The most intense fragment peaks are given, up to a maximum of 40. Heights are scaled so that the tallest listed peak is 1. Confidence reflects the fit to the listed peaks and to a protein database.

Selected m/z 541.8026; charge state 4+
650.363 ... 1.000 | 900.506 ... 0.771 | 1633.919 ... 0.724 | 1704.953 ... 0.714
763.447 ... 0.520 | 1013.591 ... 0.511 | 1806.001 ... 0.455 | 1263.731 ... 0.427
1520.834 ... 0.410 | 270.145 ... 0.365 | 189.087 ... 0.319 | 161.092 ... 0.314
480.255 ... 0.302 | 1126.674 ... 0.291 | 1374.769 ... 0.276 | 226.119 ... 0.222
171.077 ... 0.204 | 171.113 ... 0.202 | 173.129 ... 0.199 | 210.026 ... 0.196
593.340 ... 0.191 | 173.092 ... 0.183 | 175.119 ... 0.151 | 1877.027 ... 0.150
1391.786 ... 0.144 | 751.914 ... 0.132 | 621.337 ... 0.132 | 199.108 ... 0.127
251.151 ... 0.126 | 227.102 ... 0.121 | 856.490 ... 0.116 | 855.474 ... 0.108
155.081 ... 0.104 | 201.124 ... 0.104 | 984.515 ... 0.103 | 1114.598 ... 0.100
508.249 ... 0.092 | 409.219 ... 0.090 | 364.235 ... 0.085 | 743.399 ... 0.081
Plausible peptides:
1. STVATALEQHLIHLGLAAYR [0.99]
PTMs: none | Monoisotopic mass: 2163.1800 Da | Mass error: +0.6 ppm | Bonds covered: 17 of 19 | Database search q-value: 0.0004 | Protein: Adenylyl-sulfate kinase (BJF96_g7564, A0A2J8BWN4) | Protein's organism: Verticillium dahliae
Peak labels: 155.08 = internal AT-H2O | 161.09 = a2 | 171.08 = b2-H2O | 171.11 = internal VA | 173.09 = internal AT | 173.13 = internal TV-CO | 175.12 = y1 | 189.09 = b2 | 201.12 = internal TV | 251.15 = internal HL | 270.15 = b3-H2O | 364.24 = internal HLI | 409.22 = y3 | 480.26 = y4 | 508.25 = internal LEQH | 593.34 = y5 | 650.36 = y6 | 751.91 = y13-H2O^2 | 763.45 = y7 | 900.51 = y8 | 1013.59 = y9 | 1126.67 = y10 | 1263.73 = y11 | 1374.77 = y12-NH3 | 1391.79 = y12 | 1520.83 = y13 | 1633.92 = y14 | 1704.95 = y15 | 1806.00 = y16 | 1877.03 = y17

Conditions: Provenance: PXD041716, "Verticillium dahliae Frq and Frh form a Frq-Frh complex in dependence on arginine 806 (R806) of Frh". Origin (species): Verticillium dahliae JR2. Sample details: strain: JR2; material: mycelium; medium: simulated xylem medium; time: 2 days; extract: GFP pull-down eluate. The digestion used trypsin. The mass spectrometer was Q Exactive HF. Where isotope peaks gave a fragment's charge, it was converted to its singly charged m/z.